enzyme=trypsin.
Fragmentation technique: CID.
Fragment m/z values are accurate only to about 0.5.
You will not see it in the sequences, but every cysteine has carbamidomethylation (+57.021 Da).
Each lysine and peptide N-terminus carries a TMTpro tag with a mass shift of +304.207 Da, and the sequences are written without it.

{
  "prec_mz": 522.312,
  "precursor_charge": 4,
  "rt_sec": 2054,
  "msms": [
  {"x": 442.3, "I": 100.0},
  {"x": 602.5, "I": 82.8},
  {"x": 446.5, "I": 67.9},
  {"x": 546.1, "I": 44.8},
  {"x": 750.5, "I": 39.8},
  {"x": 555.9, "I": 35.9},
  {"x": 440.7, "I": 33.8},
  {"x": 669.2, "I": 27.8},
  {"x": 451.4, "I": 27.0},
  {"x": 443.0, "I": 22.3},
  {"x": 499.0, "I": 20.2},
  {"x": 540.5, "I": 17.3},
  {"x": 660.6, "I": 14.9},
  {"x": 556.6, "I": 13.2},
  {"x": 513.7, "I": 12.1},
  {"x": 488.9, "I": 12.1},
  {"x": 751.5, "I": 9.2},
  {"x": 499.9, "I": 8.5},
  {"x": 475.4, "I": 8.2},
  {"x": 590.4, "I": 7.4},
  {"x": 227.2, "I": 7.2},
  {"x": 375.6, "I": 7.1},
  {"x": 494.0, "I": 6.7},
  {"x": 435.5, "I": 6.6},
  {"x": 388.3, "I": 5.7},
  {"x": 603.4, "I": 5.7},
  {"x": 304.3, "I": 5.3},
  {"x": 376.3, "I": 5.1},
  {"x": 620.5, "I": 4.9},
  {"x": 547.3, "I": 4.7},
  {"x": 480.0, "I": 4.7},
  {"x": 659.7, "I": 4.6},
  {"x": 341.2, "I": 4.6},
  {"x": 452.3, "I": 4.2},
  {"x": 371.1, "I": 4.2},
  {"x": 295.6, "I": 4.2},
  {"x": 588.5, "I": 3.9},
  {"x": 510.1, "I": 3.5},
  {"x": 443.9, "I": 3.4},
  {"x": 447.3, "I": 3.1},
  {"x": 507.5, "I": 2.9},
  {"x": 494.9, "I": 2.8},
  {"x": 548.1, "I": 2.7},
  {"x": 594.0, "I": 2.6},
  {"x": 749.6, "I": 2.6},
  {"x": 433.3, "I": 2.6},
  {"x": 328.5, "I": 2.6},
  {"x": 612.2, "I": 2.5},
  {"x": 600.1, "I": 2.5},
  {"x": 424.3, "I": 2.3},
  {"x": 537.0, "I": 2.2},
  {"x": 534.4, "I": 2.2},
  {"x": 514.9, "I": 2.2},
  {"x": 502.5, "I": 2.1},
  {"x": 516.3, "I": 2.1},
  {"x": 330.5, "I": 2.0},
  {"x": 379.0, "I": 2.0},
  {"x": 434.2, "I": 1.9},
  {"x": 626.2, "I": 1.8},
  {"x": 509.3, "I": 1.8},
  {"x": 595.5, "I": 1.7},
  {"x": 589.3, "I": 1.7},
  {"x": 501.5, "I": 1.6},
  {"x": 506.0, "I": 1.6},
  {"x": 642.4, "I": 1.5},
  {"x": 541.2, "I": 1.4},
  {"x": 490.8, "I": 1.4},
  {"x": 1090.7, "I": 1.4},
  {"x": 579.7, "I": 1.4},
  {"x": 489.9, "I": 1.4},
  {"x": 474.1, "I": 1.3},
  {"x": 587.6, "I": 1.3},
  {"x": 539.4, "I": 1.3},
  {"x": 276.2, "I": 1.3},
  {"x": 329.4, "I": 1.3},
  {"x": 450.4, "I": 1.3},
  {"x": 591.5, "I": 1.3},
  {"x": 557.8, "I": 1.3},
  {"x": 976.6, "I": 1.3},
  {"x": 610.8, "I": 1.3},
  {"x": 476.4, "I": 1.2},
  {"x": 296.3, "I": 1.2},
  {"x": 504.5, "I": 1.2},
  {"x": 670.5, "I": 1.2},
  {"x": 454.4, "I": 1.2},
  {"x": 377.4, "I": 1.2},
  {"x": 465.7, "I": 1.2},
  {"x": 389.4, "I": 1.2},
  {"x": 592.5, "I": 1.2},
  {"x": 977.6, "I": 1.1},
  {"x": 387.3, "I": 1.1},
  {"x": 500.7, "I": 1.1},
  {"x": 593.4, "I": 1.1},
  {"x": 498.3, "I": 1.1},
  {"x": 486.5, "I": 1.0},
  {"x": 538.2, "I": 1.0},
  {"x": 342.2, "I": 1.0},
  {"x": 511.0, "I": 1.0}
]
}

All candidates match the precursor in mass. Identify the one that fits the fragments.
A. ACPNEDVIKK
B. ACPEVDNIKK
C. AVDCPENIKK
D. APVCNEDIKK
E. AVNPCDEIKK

C

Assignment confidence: near certain, 99%
Assigned peaks:
| m/z | ion |
|---|---|
| 424.3 | b5^2 |
| 442.3 | y2^2 |
| 446.5 | y6^3 |
| 451.4 | y1 |
| 452.3 | y1 M+1 |
| 475.4 | b2 |
| 476.4 | b2 M+1 |
| 488.9 | b6^2 |
| 499.0 | y3^2 |
| 546.1 | b7^2 |
| 555.9 | y4^2 |
| 590.4 | b3 |
| 591.5 | b3 M+1 |
| 602.5 | b8^2 |
| 620.5 | y5^2 |
| 669.2 | y6^2 |
| 750.5 | b4 |
| 751.5 | b4 M+1 |